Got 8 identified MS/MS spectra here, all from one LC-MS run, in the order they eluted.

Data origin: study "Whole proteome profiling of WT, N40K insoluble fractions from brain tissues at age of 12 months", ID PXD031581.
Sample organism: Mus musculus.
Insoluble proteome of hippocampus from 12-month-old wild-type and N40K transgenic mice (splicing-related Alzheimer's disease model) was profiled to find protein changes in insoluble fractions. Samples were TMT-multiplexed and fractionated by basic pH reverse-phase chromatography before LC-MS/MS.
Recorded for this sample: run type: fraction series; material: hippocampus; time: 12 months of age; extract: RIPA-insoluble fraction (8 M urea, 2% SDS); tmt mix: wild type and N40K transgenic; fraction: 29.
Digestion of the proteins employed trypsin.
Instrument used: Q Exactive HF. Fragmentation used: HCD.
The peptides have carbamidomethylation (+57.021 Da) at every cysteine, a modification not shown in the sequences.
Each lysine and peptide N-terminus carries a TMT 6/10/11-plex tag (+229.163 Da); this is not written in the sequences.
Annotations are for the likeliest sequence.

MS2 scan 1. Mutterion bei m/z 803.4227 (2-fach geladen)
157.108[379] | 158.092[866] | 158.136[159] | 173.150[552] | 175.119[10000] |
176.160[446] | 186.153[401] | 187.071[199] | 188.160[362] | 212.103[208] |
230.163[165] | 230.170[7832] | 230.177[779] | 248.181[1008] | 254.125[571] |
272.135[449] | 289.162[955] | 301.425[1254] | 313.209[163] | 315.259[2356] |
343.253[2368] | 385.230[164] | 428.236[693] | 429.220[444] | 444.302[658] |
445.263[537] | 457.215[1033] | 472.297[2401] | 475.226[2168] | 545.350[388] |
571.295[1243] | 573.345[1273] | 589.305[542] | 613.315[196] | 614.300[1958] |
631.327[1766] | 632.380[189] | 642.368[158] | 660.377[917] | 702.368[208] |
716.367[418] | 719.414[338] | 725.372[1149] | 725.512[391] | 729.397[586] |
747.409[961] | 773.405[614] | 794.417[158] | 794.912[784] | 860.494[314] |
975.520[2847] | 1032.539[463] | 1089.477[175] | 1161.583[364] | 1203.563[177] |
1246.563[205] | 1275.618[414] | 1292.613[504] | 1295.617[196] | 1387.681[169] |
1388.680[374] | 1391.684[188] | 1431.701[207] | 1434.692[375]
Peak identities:
175.12 → y1
445.26 → y3
631.33 → y5
343.25 → b1
472.30 → b2
573.35 → b3
660.38 → b4
747.41 → b5
860.49 → b6
975.52 → b7
1032.54 → b8
1161.58 → b9
1275.62 → b10
716.37 → b11^2
157.11 → y1-H2O
158.09 → y1-NH3
313.21 → y2-H2O
428.24 → y3-NH3
613.32 → y5-H2O
614.30 → y5-NH3
1246.56 → y11-NH3
642.37 → b4-H2O
729.40 → b5-H2O
315.26 → a1
444.30 → a2
545.35 → a3
632.38 → a4
719.41 → a5
794.42 → prec-H2O^2
794.91 → prec-NH3^2
187.07 → internal-GE
457.22 → internal-GENR
230.17 → tag ion
Putative IDs:
1. IETSSLDGENRR: 0.99
Modifications: only the fixed ones
Chemical formula: C62[13C]4H113N20[15N]O25
Mass error: -0.8 ppm
Bonds covered: 11 of 11
Precursor neutral mass: 1604.831 Da

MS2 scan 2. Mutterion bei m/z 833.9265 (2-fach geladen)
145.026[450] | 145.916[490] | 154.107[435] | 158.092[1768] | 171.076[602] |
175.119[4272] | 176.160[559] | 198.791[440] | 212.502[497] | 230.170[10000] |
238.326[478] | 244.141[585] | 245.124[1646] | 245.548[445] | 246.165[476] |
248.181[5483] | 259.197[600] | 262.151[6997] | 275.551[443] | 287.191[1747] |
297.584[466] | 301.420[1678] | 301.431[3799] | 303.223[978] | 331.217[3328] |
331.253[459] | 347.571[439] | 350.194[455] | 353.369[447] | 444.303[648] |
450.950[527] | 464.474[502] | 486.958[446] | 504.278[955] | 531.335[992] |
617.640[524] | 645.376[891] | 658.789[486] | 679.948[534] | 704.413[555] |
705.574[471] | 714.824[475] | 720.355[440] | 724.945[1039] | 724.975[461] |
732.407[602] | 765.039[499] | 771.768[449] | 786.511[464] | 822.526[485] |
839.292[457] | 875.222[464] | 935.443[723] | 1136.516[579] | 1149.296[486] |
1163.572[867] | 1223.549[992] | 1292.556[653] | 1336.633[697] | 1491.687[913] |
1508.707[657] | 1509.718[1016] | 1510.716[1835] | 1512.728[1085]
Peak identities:
175.12 → y1
262.15 → y2
504.28 → y4
720.36 → y6
935.44 → y8
1136.52 → y10
1223.55 → y11
1336.63 → y12
331.22 → b1
444.30 → b2
531.34 → b3
645.38 → b4
732.41 → b5
1163.57 → b9
158.09 → y1-NH3
244.14 → y2-H2O
245.12 → y2-NH3
303.22 → a1
704.41 → a5
230.17 → tag ion
Putative IDs:
1. TLSNSSQSELESR: 0.99
Modifications: only the fixed ones
Chemical formula: C64[13C]4H116N19[15N]O28
Mass error: +0.7 ppm
Bonds covered: 9 of 12
Protein match: Golgin subfamily A member 5 (Golga5, Q9QYE6)
Precursor neutral mass: 1665.838 Da

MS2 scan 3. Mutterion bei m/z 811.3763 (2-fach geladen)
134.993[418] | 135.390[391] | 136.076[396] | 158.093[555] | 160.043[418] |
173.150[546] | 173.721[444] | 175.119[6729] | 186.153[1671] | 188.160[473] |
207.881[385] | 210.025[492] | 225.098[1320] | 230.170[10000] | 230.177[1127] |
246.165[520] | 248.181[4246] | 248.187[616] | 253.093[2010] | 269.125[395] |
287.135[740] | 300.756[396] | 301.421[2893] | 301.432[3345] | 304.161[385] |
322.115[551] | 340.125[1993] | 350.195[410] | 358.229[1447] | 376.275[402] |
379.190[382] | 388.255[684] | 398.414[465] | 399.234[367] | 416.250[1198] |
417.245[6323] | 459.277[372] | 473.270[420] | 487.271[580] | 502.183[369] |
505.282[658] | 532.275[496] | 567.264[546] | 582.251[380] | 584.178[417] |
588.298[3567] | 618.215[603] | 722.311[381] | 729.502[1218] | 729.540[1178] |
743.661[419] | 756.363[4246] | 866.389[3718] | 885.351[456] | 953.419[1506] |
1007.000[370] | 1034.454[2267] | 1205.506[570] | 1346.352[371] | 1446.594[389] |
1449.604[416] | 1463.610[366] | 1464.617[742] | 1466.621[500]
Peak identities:
175.12 → y1
304.16 → y2
417.25 → y3
532.28 → y4
756.36 → y6
1034.45 → y8
416.25 → b1
473.27 → b2
588.30 → b3
866.39 → b5
953.42 → b6
1205.51 → b8
158.09 → y1-NH3
287.14 → y2-NH3
399.23 → y3-H2O
388.26 → a1
225.10 → internal-SH
253.09 → internal-HD
322.12 → internal-DSH-H2O
340.13 → internal-DSH
136.08 → immonium Y
230.17 → tag ion
Putative IDs:
1. WGDYDSHDIER: 0.99
Modifications: only the fixed ones
Chemical formula: C68[13C]4H101N18[15N]O24
Mass error: +0.6 ppm
Bonds covered: 9 of 10
Protein match: Pre-mRNA-processing-splicing factor 8 (Prpf8, Q99PV0)
Precursor neutral mass: 1620.738 Da

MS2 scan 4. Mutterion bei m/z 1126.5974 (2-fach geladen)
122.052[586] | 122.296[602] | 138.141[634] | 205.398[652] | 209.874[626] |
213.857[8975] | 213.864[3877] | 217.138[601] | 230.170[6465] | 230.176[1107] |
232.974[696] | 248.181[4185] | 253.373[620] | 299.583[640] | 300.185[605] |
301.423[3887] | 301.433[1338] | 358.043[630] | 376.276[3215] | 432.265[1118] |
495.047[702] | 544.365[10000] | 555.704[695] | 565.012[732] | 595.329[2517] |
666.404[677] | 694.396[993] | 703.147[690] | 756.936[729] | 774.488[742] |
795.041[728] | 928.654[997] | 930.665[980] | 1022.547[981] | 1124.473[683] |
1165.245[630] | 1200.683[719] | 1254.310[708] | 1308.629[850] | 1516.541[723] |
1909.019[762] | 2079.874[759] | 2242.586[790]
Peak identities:
376.28 → y1
544.37 → y3
432.27 → b2
595.33 → b3
694.40 → b4
1308.63 → b9
666.40 → a4
230.17 → tag ion
Putative IDs:
1. TTYVNQNEEVVSDPAK: 0.90
Modifications: only the fixed ones
Chemical formula: C92[13C]8H160N22[15N]2O34
Mass error: +2.9 ppm
Bonds covered: 6 of 15
Protein match: Voltage-gated inwardly rectifying potassium channel KCNH7 (Kcnh7, Q9ER47)
Precursor neutral mass: 2251.180 Da

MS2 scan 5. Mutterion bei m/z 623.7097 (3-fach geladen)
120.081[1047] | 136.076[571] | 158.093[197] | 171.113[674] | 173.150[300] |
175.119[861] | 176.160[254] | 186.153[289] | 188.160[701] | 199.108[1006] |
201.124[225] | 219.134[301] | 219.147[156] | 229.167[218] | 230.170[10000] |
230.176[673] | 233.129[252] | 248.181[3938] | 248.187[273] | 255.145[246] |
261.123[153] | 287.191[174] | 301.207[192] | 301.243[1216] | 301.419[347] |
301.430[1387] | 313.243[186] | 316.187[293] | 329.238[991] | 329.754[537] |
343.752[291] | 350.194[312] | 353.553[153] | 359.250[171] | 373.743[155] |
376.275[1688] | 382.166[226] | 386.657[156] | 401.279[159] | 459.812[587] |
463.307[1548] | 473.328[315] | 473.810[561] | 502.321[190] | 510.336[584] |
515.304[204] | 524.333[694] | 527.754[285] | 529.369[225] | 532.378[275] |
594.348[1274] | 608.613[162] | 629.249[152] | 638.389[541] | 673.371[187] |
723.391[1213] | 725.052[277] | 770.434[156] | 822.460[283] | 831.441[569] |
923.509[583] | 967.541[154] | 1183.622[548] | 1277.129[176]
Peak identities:
376.28 → y1
463.31 → y2
594.35 → y3
723.39 → y4
822.46 → y5
923.51 → y6
1183.62 → y8
329.24 → b1
343.75 → b2^2
473.81 → b4^2
524.33 → b5^2
638.39 → b7^2
359.25 → y1-NH3
301.24 → a1
136.08 → immonium Y
230.17 → tag ion
Putative IDs:
1. VKPYTVEMSK: 0.99
Modifications: only the fixed ones
Chemical formula: C77[13C]12H148N15[15N]3O22S
Mass error: +1.2 ppm
Bonds covered: 8 of 9
Protein match: COMM domain-containing protein 8 (Commd8, Q9CZG3)
Precursor neutral mass: 1868.107 Da

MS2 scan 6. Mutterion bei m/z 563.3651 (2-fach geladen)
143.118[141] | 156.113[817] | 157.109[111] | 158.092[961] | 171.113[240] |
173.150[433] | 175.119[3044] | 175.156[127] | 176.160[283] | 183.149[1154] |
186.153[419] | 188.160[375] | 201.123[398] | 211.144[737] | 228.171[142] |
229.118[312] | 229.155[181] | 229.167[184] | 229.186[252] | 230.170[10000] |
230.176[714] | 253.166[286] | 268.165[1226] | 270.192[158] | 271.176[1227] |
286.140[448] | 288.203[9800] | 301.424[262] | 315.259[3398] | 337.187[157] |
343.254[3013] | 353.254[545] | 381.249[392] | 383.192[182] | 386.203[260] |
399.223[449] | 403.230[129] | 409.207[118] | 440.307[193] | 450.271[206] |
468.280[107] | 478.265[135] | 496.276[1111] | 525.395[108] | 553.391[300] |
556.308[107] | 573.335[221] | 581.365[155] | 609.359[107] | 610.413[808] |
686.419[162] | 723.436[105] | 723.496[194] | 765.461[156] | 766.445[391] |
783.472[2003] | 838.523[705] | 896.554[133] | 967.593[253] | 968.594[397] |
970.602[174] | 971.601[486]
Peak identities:
175.12 → y1
288.20 → y2
403.23 → y3
573.34 → y5
686.42 → y6
783.47 → y7
343.25 → b1
440.31 → b2
553.39 → b3
610.41 → b4
723.50 → b5
838.52 → b6
157.11 → y1-H2O
158.09 → y1-NH3
270.19 → y2-H2O
271.18 → y2-NH3
386.20 → y3-NH3
556.31 → y5-NH3
765.46 → y7-H2O
766.45 → y7-NH3
315.26 → a1
525.40 → a3
143.12 → internal-LG-CO
171.11 → internal-LG
183.15 → internal-PL-CO
201.12 → internal-LD-CO
211.14 → internal-PL
229.12 → internal-LD
268.17 → internal-PLG
286.14 → internal-GLD
381.25 → internal-PLGL
399.22 → internal-LGLD
496.28 → internal-PLGLD
609.36 → internal-PLGLDL
230.17 → tag ion
Putative IDs:
1. IPLGLDLR: 0.99
Modifications: only the fixed ones
Chemical formula: C49[13C]4H93N12[15N]O13
Mass error: +3.2 ppm
Bonds covered: 7 of 7
Protein match: SURP and G-patch domain-containing protein 2 (Sugp2, Q8CH09)
Precursor neutral mass: 1124.716 Da

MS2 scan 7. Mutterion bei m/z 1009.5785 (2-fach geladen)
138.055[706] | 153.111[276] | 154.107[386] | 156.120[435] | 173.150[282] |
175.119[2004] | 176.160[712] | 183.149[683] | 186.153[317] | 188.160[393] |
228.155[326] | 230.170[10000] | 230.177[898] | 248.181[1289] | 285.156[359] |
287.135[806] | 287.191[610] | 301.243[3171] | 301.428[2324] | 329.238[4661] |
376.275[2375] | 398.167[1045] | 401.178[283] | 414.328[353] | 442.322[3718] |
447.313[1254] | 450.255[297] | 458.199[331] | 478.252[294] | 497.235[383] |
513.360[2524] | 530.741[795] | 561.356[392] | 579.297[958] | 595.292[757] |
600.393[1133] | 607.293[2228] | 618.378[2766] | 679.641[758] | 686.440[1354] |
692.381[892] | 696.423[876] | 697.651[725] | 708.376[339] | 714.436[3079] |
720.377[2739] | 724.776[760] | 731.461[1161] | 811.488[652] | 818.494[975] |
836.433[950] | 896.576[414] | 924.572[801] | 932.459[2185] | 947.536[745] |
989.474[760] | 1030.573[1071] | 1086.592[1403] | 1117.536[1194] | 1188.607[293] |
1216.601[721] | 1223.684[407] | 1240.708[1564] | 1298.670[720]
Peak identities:
376.28 → y1
447.31 → y2
561.36 → y3
618.38 → y4
731.46 → y5
818.49 → y6
947.54 → y7
329.24 → b1
442.32 → b2
513.36 → b3
600.39 → b4
714.44 → b5
811.49 → b6
924.57 → b7
1030.57 → y8-CH4SO
1240.71 → y10-CH4SO
696.42 → b5-H2O
1223.68 → b10-CH4SO
301.24 → a1
414.33 → a2
686.44 → a5
896.58 → a7
285.16 → internal-IGN
230.17 → tag ion
Putative IDs:
1. VLASNPIM[Oxidation]ESIGNAK: 0.90
Modifications: oxidation on M8
Chemical formula: C82[13C]8H154N20[15N]2O27S
Mass error: +7.0 ppm
Bonds covered: 14 of 14
Protein match: Unconventional myosin-Va (Myo5a, Q99104)
Precursor neutral mass: 2017.142 Da

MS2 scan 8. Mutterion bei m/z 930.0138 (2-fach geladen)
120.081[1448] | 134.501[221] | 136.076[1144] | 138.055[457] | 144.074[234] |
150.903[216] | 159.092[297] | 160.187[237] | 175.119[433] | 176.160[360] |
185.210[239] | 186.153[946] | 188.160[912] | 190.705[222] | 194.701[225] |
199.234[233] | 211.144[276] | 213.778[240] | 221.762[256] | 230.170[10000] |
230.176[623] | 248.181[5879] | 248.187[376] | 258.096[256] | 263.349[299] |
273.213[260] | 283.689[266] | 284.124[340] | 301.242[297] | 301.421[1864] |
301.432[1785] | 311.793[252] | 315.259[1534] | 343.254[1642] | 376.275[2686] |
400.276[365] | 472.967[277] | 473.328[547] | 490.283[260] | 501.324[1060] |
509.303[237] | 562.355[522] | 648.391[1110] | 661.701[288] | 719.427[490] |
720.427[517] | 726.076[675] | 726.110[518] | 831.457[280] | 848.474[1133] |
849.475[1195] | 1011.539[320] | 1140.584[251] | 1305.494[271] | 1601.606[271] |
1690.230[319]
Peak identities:
376.28 → y1
562.36 → y2
720.43 → y4
1140.58 → y7
343.25 → b1
400.28 → b2
501.32 → b3
648.39 → b4
719.43 → b5
848.47 → b6
1011.54 → b7
831.46 → y5-NH3
315.26 → a1
473.33 → a3
120.08 → immonium F
136.08 → immonium Y
159.09 → immonium W
230.17 → tag ion
849.48 → b6 isotope
Putative IDs:
1. LGTFAEYQASWK: 0.99
Modifications: only the fixed ones
Chemical formula: C82[13C]8H133N17[15N]2O23
Mass error: +5.4 ppm
Bonds covered: 10 of 11
Protein match: Protein Shroom2 (Shroom2, A2ALU4)
Precursor neutral mass: 1858.013 Da